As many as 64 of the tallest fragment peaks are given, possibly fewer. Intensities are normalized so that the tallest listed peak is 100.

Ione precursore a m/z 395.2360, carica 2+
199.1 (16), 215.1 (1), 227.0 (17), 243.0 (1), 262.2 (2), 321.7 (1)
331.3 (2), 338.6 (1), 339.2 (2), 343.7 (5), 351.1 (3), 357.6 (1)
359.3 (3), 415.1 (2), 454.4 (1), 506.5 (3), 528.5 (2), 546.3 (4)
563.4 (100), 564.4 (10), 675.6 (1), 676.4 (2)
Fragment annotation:
506.5,y4
563.4,y5
227.0,b2
528.5,b5
546.3,y5-NH3
199.1,a2
564.4,y5 13C
Likeliest peptide: LIGMISR
Chance of being right: 0.99
Calculated mass: 788.4578 Da
Explained intensity: 84%
Protein: Uncharacterized protein YtoI (ytoI, O34921)
Protein positions: 293-299

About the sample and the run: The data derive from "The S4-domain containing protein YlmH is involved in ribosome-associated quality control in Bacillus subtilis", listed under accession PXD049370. Species: Bacillus subtilis subsp. subtilis str. 168. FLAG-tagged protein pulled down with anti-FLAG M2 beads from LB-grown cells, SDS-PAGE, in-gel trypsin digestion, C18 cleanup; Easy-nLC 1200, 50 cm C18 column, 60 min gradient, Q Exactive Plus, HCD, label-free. Sample conditions: strain: 168; material: cells; medium: LB; extract: anti-FLAG affinity pull-down, in-gel tryptic digest. Digestion enzyme: trypsin. Acquisition was done on Q Exactive Plus. Low-resolution MS/MS; allow 0.5 m/z on fragment masses.